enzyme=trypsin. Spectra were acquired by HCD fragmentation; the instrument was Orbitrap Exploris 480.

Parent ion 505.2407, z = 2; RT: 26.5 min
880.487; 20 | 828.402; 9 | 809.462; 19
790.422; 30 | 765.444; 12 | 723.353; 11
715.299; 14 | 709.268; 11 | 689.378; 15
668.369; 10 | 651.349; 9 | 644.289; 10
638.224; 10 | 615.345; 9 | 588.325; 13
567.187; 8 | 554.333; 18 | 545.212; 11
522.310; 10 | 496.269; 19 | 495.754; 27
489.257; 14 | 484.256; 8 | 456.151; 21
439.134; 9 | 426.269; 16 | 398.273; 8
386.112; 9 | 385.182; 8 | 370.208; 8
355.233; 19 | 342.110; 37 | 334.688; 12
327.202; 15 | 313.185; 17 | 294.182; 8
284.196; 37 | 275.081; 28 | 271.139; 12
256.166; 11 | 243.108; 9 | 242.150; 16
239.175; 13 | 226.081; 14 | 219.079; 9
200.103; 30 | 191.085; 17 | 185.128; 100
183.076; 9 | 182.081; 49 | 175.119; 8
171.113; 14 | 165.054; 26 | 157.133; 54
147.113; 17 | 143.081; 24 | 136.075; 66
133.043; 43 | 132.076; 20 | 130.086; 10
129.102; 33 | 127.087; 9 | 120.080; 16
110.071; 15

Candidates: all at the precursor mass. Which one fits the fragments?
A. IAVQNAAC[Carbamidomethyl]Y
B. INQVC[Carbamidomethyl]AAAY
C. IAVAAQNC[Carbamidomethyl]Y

C, namely IAVAAQNC[Carbamidomethyl]Y.

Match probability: 0.99
Peak assignments: 133.043 = Imm-C(cam), 136.075 = Imm-Y, 157.133 = a_2, 182.081 = y_1, 185.128 = b_2, 242.150 = int AVA, 271.139 = int AAQ, 284.196 = b_3, 313.185 = int AVAA, 342.110 = y_2, 355.233 = b_4, 370.208 = int VAAQ, 385.182 = int AAQN, 398.273 = a_5, 426.269 = b_5, 456.151 = y_3, 554.333 = b_6, 567.187 = y_4-NH3, 638.224 = y_5-NH3, 651.349 = b_7-NH3, 668.369 = b_7, 828.402 = b_8